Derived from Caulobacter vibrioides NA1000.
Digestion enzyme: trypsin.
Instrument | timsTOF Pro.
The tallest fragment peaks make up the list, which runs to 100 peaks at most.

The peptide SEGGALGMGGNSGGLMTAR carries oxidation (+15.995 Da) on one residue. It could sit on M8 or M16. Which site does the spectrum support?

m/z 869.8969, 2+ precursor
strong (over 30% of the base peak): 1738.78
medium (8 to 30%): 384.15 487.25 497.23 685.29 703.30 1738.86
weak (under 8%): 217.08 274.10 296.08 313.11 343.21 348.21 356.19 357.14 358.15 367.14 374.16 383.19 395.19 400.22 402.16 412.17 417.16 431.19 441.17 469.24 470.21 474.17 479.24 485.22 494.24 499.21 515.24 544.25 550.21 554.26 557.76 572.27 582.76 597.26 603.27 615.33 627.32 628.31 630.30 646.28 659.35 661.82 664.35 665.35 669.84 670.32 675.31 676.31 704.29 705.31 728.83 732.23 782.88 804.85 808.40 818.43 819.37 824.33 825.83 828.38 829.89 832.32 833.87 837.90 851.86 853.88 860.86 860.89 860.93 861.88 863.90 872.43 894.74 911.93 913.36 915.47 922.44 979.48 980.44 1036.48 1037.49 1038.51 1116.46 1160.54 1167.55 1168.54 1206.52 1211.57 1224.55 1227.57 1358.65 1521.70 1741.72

SEGGALGMGGNSGGLM[Oxidation]TAR, modified at M16. A modification at M16 accounts for b8 at 703.30, y8 at 808.40 and y11 at 1036.48, whereas one at M8 does not.

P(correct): 0.99
Peak identities: b2 217.08, b3 274.10, b4-H2O 313.11, b5-H2O 384.15, b5 402.16, a6 487.25, y4 494.24, b6-H2O 497.23, b6 515.24, b7-H2O 554.26, b7 572.27, y6 664.35, a8 675.31, b8-H2O 685.29, b8 703.30, y8 808.40, prec-CH4SO^2+ 837.90, prec-H2O^2+ 860.89, y9 922.44, y10 979.48, y11 1036.48, y11 isotope 1037.49, y13-H2O 1206.52, y13 1224.55, prec 1738.78